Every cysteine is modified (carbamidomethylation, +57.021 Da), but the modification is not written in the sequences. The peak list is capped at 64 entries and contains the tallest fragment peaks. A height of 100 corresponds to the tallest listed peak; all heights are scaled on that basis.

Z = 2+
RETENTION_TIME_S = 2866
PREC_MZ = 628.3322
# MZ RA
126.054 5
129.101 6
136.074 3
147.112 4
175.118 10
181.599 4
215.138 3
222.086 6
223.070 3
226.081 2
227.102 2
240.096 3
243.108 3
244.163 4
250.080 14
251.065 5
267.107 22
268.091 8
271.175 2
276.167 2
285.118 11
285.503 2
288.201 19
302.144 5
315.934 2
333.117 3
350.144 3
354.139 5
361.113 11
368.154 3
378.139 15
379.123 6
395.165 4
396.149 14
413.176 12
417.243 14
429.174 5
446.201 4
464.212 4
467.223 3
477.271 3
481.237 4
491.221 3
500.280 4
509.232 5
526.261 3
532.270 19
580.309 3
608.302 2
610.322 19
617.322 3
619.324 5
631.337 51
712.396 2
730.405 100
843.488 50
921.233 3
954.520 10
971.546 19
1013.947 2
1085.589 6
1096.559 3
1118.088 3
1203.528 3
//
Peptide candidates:
- (ac)-QNQIVVDEIR, probability 0.75
- anything else, probability 0.25
Identified fragments: 175.118 [y1], 243.108 [internal-NQ], 267.107 [b2-H2O], 268.091 [b2-NH3], 271.175 [y2-NH3], 285.118 [b2], 288.201 [y2], 395.165 [b3-H2O], 396.149 [b3-NH3], 413.176 [b3], 417.243 [y3], 477.271 [y8-H2O++], 509.232 [b4-NH3], 526.261 [b4], 532.270 [y4], 608.302 [b5-NH3], 619.324 [precursor-H2O++], 631.337 [y5], 712.396 [y6-H2O], 730.405 [y6], 843.488 [y7], 954.520 [y8-NH3], 971.546 [y8], 1085.589 [y9]

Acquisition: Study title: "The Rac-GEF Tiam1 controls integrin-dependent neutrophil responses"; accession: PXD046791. Organism: Mus musculus. The study asks how the Rac-GEF Tiam1 controls neutrophil adhesion, migration and effector responses. Proteins binding nucleotide-free GST-Rac1-G15A were pulled down from fMLP-stimulated wild type and Tiam1 knockout mouse neutrophils and identified by mass spectrometry. The sample: material: neutrophils; treatment: fMLP; bait GST-Rac1-G15A; extract: GST-Rac1-G15A pull-down, high-pH reversed-phase fractions. Protease used: trypsin. Fragment spectra were generated by HCD and measured on Orbitrap Fusion Lumos.